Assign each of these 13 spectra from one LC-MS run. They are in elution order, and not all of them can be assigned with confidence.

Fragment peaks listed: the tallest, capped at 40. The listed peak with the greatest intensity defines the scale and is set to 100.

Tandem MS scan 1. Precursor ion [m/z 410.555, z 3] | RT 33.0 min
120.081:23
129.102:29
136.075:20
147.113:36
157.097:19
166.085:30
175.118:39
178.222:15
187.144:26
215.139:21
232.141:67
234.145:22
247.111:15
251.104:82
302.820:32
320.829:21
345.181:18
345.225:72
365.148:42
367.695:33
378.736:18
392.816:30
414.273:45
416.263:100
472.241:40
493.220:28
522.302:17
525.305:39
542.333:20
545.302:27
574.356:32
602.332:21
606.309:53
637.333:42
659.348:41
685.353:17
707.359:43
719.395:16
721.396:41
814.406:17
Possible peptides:
#1 KVDEVGGEALGR [99%]
Modifications: none
Molecular formula: C51H88N16O19
Theoretical neutral mass: 1228.6412 Da
Precursor neutral mass: 1228.643 Da
Fragment annotation: 175.118 is y1; 232.141 is y2; 345.225 is y3; 416.263 is y4; 545.302 is y5; 602.332 is y6; 659.348 is y7; 472.241 is b4; 685.353 is b7

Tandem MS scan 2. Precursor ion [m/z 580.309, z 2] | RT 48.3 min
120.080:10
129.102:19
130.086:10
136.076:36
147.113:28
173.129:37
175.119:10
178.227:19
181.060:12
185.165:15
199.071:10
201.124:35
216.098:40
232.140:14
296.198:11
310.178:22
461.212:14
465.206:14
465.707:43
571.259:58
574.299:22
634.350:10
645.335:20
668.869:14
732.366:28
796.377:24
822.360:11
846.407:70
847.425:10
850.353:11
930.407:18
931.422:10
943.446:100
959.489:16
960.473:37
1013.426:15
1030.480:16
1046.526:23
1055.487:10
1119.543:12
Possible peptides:
#1 ISINSAINDGR [99%]
Modifications: none
Molecular formula: C47H82N16O18
Theoretical neutral mass: 1158.5993 Da
Protein: Neuroendocrine convertase 2 (Pcsk2, P21661)
Protein's organism: Mus musculus
Precursor neutral mass: 1158.603 Da
Fragment annotation: 175.119 is y1; 232.140 is y2; 461.212 is y4; 574.299 is y5; 645.335 is y6; 732.366 is y7; 846.407 is y8; 959.489 is y9; 1046.526 is y10; 201.124 is b2; 296.198 is b3-H2O; 173.129 is a2

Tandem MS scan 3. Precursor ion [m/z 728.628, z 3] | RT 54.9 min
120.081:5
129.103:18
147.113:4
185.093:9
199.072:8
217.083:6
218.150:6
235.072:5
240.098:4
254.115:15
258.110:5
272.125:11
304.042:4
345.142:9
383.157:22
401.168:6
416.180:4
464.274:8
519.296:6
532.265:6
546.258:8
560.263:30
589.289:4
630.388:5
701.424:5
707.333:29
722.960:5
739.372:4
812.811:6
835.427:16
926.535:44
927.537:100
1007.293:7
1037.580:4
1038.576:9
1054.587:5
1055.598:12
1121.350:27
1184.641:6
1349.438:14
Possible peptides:
#1 C(pyrocam)C(cam)EDGMRDNPMKFPC(cam)QR [40%]
#2 something unlisted [60%]
Precursor neutral mass: 2182.862 Da
Fragment annotation: 560.263 is y4; 707.333 is y5; 835.427 is y6; 532.265 is y8²⁺; 589.289 is y9²⁺; 304.042 is b2; 1007.293 is b8; 1121.350 is b9; 1349.438 is b11; 812.811 is b13²⁺; 272.125 is y4-NH3²⁺; 722.960 is p-NH3³⁺; 120.081 is imm F

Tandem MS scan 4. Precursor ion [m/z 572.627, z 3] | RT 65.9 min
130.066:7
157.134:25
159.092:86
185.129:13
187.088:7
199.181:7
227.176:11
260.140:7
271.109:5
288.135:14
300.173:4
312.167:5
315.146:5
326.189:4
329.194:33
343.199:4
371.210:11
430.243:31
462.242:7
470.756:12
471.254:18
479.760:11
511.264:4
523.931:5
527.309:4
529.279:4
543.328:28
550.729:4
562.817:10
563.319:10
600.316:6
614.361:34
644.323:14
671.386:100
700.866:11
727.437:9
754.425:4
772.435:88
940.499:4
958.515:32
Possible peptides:
#1 GAWLGQAHQEFETLK isolated at M+1 [35%]
#2 something unlisted [65%]
Precursor neutral mass: 1714.859 Da (M+1 peak)
Fragment annotation: 644.323 is y11²⁺; 700.866 is y12²⁺; 315.146 is b3; 159.092 is imm W

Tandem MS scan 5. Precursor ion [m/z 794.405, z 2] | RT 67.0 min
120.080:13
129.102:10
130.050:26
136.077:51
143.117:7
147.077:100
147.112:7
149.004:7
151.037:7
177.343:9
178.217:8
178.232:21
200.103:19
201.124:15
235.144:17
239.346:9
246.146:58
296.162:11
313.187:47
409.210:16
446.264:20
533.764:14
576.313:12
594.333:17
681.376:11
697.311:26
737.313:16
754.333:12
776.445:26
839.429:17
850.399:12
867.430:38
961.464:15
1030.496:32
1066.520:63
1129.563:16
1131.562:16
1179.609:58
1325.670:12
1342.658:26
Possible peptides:
#1 QAIPLDQNEGIYVQ [90%]
Modifications: none
Molecular formula: C70H110N18O24
Theoretical neutral mass: 1586.7940 Da
Protein: Major vault protein (Mvp, Q9EQK5)
Protein's organism: Mus musculus
Precursor neutral mass: 1586.795 Da
Fragment annotation: 147.077 is y1; 246.146 is y2; 409.210 is y3; 200.103 is b2; 313.187 is b3; 1066.520 is b10; 1179.609 is b11; 1342.658 is b12; 130.050 is y1-NH3; 296.162 is b3-NH3; 136.077 is imm Y

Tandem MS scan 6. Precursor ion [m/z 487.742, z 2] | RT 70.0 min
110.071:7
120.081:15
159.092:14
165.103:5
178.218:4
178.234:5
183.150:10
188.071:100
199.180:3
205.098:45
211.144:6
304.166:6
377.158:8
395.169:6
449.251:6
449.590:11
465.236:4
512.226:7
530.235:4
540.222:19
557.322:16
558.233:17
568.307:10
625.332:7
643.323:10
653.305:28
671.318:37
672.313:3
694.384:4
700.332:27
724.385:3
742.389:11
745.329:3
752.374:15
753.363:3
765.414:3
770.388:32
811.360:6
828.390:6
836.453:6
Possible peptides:
#1 EGAHYLVW [98%]
Modifications: none
Molecular formula: C47H63N11O12
Theoretical neutral mass: 973.4658 Da
Protein: Complement C3 (C3, Q2UVX4)
Protein's organism: Bos taurus
Precursor neutral mass: 973.469 Da
Fragment annotation: 205.098 is y1; 304.166 is y2; 395.169 is b4; 558.233 is b5; 671.318 is b6; 770.388 is b7; 377.158 is b4-H2O; 540.222 is b5-H2O; 653.305 is b6-H2O; 752.374 is b7-H2O; 530.235 is a5; 643.323 is a6; 742.389 is a7; 110.071 is imm H; 159.092 is imm W

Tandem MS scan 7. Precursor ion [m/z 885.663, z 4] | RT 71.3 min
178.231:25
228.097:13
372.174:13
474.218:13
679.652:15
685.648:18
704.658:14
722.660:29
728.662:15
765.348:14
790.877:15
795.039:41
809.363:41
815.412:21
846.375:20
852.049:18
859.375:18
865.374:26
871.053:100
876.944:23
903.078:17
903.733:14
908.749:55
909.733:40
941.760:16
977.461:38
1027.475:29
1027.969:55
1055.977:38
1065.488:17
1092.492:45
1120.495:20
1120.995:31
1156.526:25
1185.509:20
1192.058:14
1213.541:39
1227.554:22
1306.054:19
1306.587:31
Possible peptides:
#1 ASSVELEVLGQGEEGPSC(cam)ELGHC(cam)SLGLHASGSER isolated at M+1 [90%]
Modifications: carbamidomethylation on C18 and carbamidomethylation on C23
Molecular formula: C144H232N44O56S2
Theoretical neutral mass: 3537.6100 Da
Protein: Synaptotagmin-13 (Syt13, Q9EQT6)
Protein's organism: Mus musculus
Precursor neutral mass: 3538.623 Da (M+1 peak)
Fragment annotation: 372.174 is y7²⁺; 790.877 is y15²⁺; 1027.475 is y19²⁺; 1055.977 is y20²⁺; 1120.495 is y21²⁺; 809.363 is y23³⁺; 852.049 is y24³⁺; 1306.054 is y25²⁺; 871.053 is y25³⁺; 908.749 is y26³⁺; 941.760 is y27³⁺; 1065.488 is y30³⁺; 1156.526 is y33³⁺; 474.218 is b5; 815.412 is b8; 1213.541 is b23²⁺; 228.097 is b3-H2O; 1027.969 is y19²⁺+i; 1120.995 is y21²⁺+i

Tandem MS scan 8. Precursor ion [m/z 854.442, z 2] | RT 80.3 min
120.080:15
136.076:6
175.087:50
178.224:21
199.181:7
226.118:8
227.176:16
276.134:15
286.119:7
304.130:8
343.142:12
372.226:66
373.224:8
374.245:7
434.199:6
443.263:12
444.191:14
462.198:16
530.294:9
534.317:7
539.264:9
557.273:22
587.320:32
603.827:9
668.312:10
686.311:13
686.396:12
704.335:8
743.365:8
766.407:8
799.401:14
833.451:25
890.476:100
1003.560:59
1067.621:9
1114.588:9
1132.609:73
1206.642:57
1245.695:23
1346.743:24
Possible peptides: no confident match
Precursor neutral mass: 1706.869 Da

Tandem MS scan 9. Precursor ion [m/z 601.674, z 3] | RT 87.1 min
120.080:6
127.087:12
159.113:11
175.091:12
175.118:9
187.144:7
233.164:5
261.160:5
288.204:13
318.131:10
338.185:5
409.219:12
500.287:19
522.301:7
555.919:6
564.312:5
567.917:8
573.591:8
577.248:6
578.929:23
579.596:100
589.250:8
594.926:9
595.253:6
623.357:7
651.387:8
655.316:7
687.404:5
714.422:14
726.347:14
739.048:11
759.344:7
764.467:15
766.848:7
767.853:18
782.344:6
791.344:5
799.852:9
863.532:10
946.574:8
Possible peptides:
#1 LLSHSLLVTLASHLPSD [90%]
Modifications: none
Molecular formula: C81H135N21O25
Theoretical neutral mass: 1801.9938 Da
Protein: Hemoglobin subunit alpha (HBA, P01966)
Protein's organism: Bos taurus
Precursor neutral mass: 1802.000 Da
Fragment annotation: 318.131 is y3; 655.316 is y6; 726.347 is y7; 651.387 is b6; 764.467 is b7; 863.532 is b8; 946.574 is b9-H2O

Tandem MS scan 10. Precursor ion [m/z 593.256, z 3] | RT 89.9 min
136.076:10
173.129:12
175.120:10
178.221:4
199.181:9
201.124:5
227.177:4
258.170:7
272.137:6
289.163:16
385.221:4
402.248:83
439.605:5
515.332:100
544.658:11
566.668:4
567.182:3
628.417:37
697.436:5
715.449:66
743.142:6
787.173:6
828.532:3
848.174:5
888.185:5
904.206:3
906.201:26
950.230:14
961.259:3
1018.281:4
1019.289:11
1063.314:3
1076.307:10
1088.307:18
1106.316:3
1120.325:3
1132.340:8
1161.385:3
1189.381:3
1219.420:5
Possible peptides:
#1 MPC(cam)TEDYLSLILNR with an iron(III) ion in place of three protons (+52.911 Da) (unlocalised) [90%]
Protein: Albumin (ALB, P02769)
Protein's organism: Bos taurus
Precursor neutral mass: 1776.746 Da
Fragment annotation: 175.120 is y1; 289.163 is y2; 402.248 is y3; 515.332 is y4; 258.170 is y4²⁺; 628.417 is y5; 715.449 is y6; 828.532 is y7; 950.230 is b7; 1063.314 is b8; 272.137 is y2-NH3; 385.221 is y3-NH3; 697.436 is y6-H2O; 1132.340 is b9-H2O; 173.129 is LS-CO internal; 199.181 is LI-CO internal; 201.124 is LS internal; 227.177 is LI internal; 136.076 is imm Y

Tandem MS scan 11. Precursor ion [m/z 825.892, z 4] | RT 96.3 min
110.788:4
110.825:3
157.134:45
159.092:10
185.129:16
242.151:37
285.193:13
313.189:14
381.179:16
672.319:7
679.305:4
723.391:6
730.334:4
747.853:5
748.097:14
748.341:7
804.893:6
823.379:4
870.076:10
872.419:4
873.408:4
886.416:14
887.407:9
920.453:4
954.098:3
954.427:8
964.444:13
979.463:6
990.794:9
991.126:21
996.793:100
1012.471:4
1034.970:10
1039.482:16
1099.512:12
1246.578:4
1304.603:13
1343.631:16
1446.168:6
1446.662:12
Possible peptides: no reliable match
Precursor neutral mass: 3299.539 Da

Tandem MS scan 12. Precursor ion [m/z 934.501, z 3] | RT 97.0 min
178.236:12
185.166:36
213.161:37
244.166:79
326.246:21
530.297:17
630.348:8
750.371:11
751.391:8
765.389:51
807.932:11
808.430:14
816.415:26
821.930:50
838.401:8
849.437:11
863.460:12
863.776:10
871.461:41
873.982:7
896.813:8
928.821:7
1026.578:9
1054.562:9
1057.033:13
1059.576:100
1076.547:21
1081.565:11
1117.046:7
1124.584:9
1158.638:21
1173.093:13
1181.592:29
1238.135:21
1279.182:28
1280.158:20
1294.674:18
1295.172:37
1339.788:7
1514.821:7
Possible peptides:
#1 VVSM(ox)DKMLRPLNELLPLAYIEDPK isolated at M+1 [20%]
#2 VVSMDKM(ox)LRPLNELLPLAYIEDPK isolated at M+1 [15%]
#3 something unlisted [65%]
Localization is not certain.
Precursor neutral mass: 2800.481 Da (M+1 peak)
Fragment annotation for the first candidate: 244.166 is y2; 1158.638 is y10; 1514.821 is y13; 1076.547 is b9; 765.389 is b13²⁺; 821.930 is b14²⁺; 1279.182 is b22²⁺; 1054.562 is y18-NH3²⁺

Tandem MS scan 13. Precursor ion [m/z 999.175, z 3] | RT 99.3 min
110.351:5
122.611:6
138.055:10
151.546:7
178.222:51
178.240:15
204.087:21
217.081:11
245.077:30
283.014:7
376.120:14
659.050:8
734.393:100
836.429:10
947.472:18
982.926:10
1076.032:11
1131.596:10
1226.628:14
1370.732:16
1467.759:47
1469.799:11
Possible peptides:
#1 DEMVGANFFLTLSTPPAAALDLQEVESK isolated at M+2 [60%]
#2 something unlisted [40%]
Precursor neutral mass: 2994.503 Da (M+2 peak)
Fragment annotation: 947.472 is y8; 1131.596 is y10; 1370.732 is y13; 1467.759 is y14; 734.393 is y14²⁺; 245.077 is b2; 376.120 is b3; 217.081 is a2

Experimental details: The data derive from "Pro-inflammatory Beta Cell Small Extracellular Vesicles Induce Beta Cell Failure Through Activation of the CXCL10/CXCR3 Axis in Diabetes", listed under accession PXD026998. The material is from Mus musculus. Sample details: strain: MIN6; material: small extracellular vesicles from beta cells. Digestion: trypsin. MS instrument: Orbitrap Fusion Lumos | fragmentation: HCD.